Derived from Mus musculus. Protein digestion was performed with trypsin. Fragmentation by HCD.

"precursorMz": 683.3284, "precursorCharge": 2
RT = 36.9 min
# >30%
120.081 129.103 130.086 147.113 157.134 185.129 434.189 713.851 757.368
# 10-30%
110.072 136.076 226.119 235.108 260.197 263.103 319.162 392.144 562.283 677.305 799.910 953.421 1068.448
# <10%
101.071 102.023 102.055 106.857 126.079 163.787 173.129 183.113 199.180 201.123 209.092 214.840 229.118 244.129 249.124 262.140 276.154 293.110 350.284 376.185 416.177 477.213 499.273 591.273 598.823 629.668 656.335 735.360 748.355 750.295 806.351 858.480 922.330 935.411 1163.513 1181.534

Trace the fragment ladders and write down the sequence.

Since the precursor at m/z 683.3284 has charge 2+, its neutral mass is 1364.642 Da.

Reading from the C-terminal end, the y series starts at water plus a proton (19.018):
y1 147.113: +128.095 = K
y2 262.140: +115.027 = D
y3 319.162: +57.022 = G
y4 434.189: +115.027 = a gap consistent with D
y5 562.283: +128.094 = K
y6 677.305: +115.022 = D
y7 806.351: +129.046 = E
y8 953.421: +147.070 = F
y9 1068.448: +115.027 = D
y10 1181.534: +113.086 = L/I
From the last y ion to the whole peptide (MH+): 184.12 = tentatively A + L/I, order unknown

Sequence with mass gaps: <gap 184.12>LDFEDK<gap 115.027>GDK. L = Leu or Ile.

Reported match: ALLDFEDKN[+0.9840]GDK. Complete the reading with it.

- AL: calculated 184.121, observed 184.12
- N[+0.9840]: calculated 115.027, observed 115.027
Whole peptide: calculated 1364.646 Da, measured 1364.642.

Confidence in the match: confident
Peaks accounted for: 102.055 E immonium, 120.081 F immonium, 129.103 y1-H2O+, 130.086 y1-NH3+, 147.113 y1+, 157.134 a2+, 185.129 b2+, 201.123 int(LD-CO), 229.118 int(LD), 235.108 int(DF-CO), 244.129 y2-H2O+, 262.140 y2+, 263.103 int(DF), 319.162 y3+, 376.185 int(LDF), 392.144 int(DFE), 416.177 y4-H2O+, 434.189 y4+, 477.213 y8++, 562.283 y5+, 591.273 y10++, 677.305 y6+, 806.351 y7+, 935.411 y8-H2O+, 953.421 y8+, 1068.448 y9+, 1163.513 y10-H2O+, 1181.534 y10+